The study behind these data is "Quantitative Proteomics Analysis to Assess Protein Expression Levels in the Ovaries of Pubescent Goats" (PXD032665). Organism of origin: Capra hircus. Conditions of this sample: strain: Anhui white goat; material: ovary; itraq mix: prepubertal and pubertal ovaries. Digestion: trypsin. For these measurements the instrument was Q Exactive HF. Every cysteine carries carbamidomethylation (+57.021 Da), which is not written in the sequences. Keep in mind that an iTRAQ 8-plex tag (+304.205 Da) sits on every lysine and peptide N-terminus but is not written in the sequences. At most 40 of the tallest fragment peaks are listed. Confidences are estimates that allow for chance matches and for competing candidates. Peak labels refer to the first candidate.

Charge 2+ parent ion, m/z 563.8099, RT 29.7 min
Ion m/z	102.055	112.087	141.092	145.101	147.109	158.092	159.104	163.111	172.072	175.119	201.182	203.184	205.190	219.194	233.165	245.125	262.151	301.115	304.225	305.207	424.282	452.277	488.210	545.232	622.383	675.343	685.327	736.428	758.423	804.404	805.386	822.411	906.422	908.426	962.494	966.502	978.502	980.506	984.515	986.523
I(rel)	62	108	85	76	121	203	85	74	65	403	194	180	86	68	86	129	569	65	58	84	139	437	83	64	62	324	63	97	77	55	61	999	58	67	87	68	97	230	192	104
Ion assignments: 175.119 -> y1 | 262.151 -> y2 | 675.343 -> y6 | 452.277 -> b1 | 622.383 -> b3 | 736.428 -> b4 | 158.092 -> y1-NH3 | 245.125 -> y2-NH3 | 488.210 -> y4-NH3 | 545.232 -> y5-NH3 | 424.282 -> a1 | 172.072 -> int GN | 301.115 -> int GNE | 102.055 -> imm. E | 112.087 -> imm. R-NH3
Candidate: FIGNESR
Est. probability: 95%
Elemental formula: C42[13C]7H79N14[15N]O15 | Intensity explained: 46% | Bond coverage: 5 of 6 | Measured neutral mass: 1125.605 Da | Residues whose order the peaks leave open: I2-G3